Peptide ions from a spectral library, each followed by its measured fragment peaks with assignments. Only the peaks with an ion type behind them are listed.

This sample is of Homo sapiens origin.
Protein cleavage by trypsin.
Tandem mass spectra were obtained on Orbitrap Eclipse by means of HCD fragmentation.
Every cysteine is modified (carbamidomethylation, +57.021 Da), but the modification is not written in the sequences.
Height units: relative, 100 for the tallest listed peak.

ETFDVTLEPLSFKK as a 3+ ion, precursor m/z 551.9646
[1062.623:12] <y9+>
[961.574:13] <y8+>
[848.489:22] <y7+>
[830.479:10] <y7-H2O+>
[719.447:75] <y6+>
[675.299:6] <b6-H2O+>
[638.863:6] <y11++>
[622.394:7] <y5+>
[573.341:9] <internal PLSFK>
[531.815:13] <y9++>
[509.310:18] <y4+>
[475.184:20] <b4-H2O+>
[415.743:13] <y7-H2O++>
[364.151:8] <internal TFD>
[360.227:25] <y6++>
[360.157:7] <b3-H2O+>
[344.183:6] <internal TLE>
[316.151:7] <internal DVT>
[298.177:6] <internal PLS>
[298.141:8] <internal DVT-H2O>
[276.171:7] <internal FK>
[275.208:10] <y2+>
[263.103:24] <internal FD>
[243.135:7] <internal LE>
[235.109:8] <internal SF>
[215.140:26] <internal TL>
[215.103:7] <internal DV>
[213.088:13] <b2-H2O+>
[203.103:11] <a2+>
[201.124:8] <internal VT>
[187.145:35] <internal TL-CO>
[187.108:18] <internal DV-CO>
[147.113:9] <y1+>
[129.103:29] <y1-H2O+>
[120.081:100] <imm F>
Confidence in the match: 99%